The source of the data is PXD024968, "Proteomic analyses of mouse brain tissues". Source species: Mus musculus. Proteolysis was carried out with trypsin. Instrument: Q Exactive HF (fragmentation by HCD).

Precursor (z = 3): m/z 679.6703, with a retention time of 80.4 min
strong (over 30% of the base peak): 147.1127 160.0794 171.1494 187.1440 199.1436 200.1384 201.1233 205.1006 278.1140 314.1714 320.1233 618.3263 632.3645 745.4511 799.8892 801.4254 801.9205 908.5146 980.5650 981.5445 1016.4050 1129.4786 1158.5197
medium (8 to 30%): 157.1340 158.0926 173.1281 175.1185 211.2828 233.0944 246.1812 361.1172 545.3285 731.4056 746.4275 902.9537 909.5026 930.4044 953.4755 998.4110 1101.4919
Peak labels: 147.1127 [y1 +K], 246.1812 [y2 +V], 545.3285 [y5 +GIE], 632.3645 [y6 +S], 745.4511 [y7 +L], 908.5146 [y8 +Y], 902.9537 [y16++], 953.4755 [y17++ +T], 233.0944 [b2 +MT], 1016.4050 [b9], 1129.4786 [b10 +L], 998.4110 [b9-H2O], 205.1006 [a2], 1101.4919 [a10]
Proposed sequence: MTFENNVASLYLSGIEVK + a sodium ion in place of a proton (+21.982 Da) (site open) - 0.90
From protein: Titin (Ttn, A2ASS6) | Position in protein: 5422-5439 | Observed mass: 2035.989 Da